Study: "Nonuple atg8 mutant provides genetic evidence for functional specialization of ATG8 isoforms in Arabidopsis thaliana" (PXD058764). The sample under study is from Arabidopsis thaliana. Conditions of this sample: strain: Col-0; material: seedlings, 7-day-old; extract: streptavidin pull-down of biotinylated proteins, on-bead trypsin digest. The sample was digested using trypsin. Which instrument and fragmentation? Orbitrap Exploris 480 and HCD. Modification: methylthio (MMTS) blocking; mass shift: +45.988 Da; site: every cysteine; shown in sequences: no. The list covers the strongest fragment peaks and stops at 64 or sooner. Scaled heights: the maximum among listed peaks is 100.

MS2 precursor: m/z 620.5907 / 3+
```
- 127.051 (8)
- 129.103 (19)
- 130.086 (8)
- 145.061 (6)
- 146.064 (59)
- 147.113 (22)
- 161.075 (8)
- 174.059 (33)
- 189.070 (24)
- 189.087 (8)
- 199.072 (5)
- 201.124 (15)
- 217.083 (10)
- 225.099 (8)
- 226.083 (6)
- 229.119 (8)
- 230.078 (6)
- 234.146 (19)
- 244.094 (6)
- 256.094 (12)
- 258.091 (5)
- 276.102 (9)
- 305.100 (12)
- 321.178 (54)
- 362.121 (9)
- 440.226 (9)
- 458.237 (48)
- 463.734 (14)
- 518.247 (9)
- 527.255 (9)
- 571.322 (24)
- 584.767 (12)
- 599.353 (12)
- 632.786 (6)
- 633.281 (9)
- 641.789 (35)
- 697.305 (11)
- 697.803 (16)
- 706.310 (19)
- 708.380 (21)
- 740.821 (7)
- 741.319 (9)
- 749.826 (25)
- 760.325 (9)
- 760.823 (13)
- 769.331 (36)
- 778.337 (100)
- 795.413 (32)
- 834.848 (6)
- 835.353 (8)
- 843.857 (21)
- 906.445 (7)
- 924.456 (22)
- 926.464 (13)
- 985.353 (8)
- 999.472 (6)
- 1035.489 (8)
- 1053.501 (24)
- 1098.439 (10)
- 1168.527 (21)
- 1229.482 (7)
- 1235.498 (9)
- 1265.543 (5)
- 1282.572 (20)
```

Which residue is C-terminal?
That is lysine (K).

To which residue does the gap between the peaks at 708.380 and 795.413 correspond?
Delta = 87.033; match: serine (S) (residue mass 87.032).

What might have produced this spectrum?
[Acetyl]-MMGSENDEESHLHSSK - secure

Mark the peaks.
127.051 -> GS-H2O internal | 129.103 -> y1-H2O+ | 130.086 -> y1-NH3+ | 145.061 -> GS internal | 146.064 -> a1+ | 147.113 -> y1+ | 161.075 -> MG-CO internal | 174.059 -> b1+ | 189.070 -> MG internal | 189.087 -> SE-CO internal | 199.072 -> SE-H2O internal | 217.083 -> SE internal | 225.099 -> SH internal | 226.083 -> EN-H2O internal | 230.078 -> ND internal | 234.146 -> y2+ | 244.094 -> EN internal | 258.091 -> MGS-H2O internal | 276.102 -> MGS internal | 305.100 -> b2+ | 321.178 -> y3+ | 362.121 -> b3+ | 440.226 -> y4-H2O+ | 458.237 -> y4+ | 518.247 -> y9-H2O++ | 527.255 -> y9++ | 571.322 -> y5+ | 584.767 -> y10++ | 632.786 -> y11-H2O++ | 633.281 -> y11-NH3++ | 641.789 -> y11++ | 697.305 -> y12-H2O++ | 697.803 -> y12-NH3++ | 706.310 -> y12++ | 708.380 -> y6+ | 740.821 -> y13-H2O++ | 741.319 -> y13-NH3++ | 749.826 -> y13++ | 769.331 -> y14-H2O++ | 778.337 -> y14++ | 795.413 -> y7+ | 834.848 -> y15-H2O++ | 835.353 -> y15-H2O++ isotope | 843.857 -> y15++ | 906.445 -> y8-H2O+ | 924.456 -> y8+ | 1035.489 -> y9-H2O+ | 1053.501 -> y9+ | 1168.527 -> y10+ | 1265.543 -> y11-NH3+ | 1282.572 -> y11+

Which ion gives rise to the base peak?
m/z 778.337: y14++, the last 14 residues (GSENDEESHLHSSK), charge 2+.

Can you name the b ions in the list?
b1, b2 and b3.

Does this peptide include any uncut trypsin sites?
None.